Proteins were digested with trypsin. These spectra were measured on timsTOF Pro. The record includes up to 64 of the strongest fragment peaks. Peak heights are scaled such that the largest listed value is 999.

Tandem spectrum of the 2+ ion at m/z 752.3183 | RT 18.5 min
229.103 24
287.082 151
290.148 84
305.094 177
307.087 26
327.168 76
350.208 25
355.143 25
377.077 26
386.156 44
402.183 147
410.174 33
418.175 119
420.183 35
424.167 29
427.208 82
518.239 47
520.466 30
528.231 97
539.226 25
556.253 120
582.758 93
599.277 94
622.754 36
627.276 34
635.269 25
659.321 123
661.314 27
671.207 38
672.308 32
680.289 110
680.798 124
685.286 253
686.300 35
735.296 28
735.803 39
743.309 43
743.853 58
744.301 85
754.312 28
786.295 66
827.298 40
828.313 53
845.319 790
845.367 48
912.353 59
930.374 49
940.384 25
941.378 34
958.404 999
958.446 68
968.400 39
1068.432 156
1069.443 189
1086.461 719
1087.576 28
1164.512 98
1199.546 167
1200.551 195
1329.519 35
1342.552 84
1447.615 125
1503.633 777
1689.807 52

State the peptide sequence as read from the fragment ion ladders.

With m/z 752.3183 and charge 2+, the precursor has a neutral mass of 1502.622 Da.

y ions in order from the C-terminus, measured from water plus a proton (19.018):
y2 290.148: +271.130 = perhaps D + R (order unknown)
y3 427.208: +137.060 = H
y4 556.253: +129.045 = E
y5 685.286: +129.033 = E
y6 845.319: +160.033 = C(+57.02)
y7 958.404: +113.085 = L/I
y8 1086.461: +128.057 = Q
y9 1199.546: +113.085 = L/I
Intact peptide (MH+) less the final y ion: 304.08 = a gap that this step does not resolve

b ladder, read from the N-terminal end, beginning with a proton (1.007):
b(n) 305.094: +304.087 = a gap that this step does not resolve
b(n) 418.175: +113.081 = L/I
b(n) 659.321: +241.146 = perhaps L/I + Q (order unknown)
b(n) 1329.519: +670.198 = a gap that this step does not resolve
Remaining mass between the last b ion and MH+ - H2O: 156.10 = R

Across the two ladders, b 1329.519 to the complement of y 290.148: 115.03 = D

The steps fix [304.087 Da]LQLC[Carbamidomethyl]EEHDR, where a mass stands for residues that they leave open. Each L may be isoleucine.

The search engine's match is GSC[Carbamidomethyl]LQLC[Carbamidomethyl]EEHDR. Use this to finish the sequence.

GSC[Carbamidomethyl] weighs 304.084, for the gap of 304.087.
Whole peptide: calculated 1502.624 Da, measured 1502.622.

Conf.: 99%
Peaks accounted for: 290.148 -> y2 | 427.208 -> y3 | 556.253 -> y4 | 685.286 -> y5 | 845.319 -> y6 | 958.404 -> y7 | 1086.461 -> y8 | 1199.546 -> y9 | 680.289 -> y10^2 | 305.094 -> b3 | 418.175 -> b4 | 659.321 -> b6 | 1329.519 -> b11 | 410.174 -> y3-NH3 | 539.226 -> y4-NH3 | 827.298 -> y6-H2O | 940.384 -> y7-H2O | 941.378 -> y7-NH3 | 1068.432 -> y8-H2O | 1069.443 -> y8-NH3 | 1342.552 -> y10-NH3 | 287.082 -> b3-H2O | 528.231 -> b5-H2O | 930.374 -> b8-H2O | 743.309 -> parent-H2O^2 | 1503.633 -> parent | 402.183 -> int(C[Carbamidomethyl]LQ) | 1200.551 -> y9 13C